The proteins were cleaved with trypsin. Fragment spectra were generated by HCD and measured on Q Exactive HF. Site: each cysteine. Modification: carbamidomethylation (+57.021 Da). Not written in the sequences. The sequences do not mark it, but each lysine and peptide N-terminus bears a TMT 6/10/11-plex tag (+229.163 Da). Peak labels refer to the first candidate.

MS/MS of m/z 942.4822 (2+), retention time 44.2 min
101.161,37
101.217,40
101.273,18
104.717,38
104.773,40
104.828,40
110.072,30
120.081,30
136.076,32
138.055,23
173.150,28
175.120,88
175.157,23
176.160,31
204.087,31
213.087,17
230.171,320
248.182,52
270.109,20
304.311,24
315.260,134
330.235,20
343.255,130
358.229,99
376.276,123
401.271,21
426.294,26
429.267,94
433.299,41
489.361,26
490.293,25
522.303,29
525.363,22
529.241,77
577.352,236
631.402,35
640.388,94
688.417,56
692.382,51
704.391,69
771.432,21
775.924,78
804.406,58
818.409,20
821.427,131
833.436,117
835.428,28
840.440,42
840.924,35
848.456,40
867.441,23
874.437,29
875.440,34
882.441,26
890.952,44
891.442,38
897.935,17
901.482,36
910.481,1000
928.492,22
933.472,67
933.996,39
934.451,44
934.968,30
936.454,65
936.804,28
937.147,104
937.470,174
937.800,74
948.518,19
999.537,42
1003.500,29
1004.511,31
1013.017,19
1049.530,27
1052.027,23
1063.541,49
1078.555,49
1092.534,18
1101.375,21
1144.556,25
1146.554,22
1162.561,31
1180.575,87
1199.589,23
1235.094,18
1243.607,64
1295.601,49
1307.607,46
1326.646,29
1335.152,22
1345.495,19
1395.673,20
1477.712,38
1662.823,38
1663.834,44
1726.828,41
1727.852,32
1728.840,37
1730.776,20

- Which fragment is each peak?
  376.276 → y1 +K
433.299 → y2 +G
577.352 → y4 +GS
692.382 → y5 +D
821.427 → y6 +E
936.454 → y7 +D
1049.530 → y8 +L
1180.575 → y9 +M
1295.601 → y10 +D
343.255 → b1 +I
490.293 → b2 +M(ox)
704.391 → b4 +VD
835.428 → b5 +M
948.518 → b6 +L
1063.541 → b7 +D
1307.607 → b9 +ED
804.406 → y6-NH3
1162.561 → y9-H2O
1477.712 → y12-CH4SO
426.294 → b2-CH4SO
525.363 → b3-CH4SO
640.388 → b4-CH4SO
771.432 → b5-CH4SO
999.537 → b7-CH4SO
1243.607 → b9-CH4SO
315.260 → a1
910.481 → precursor-CH4SO 2+
933.472 → precursor-H2O 2+
230.171 → tag ion

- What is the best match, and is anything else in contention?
    IM(ox)VDMLDEDGSGK (99%)

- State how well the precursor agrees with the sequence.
  The calculated value is m/z 942.4784, and the resulting error is +4.1 ppm.

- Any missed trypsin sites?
  No.

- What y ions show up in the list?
  y1, y2, y4, y5, y6, y7, y8, y9 and y10.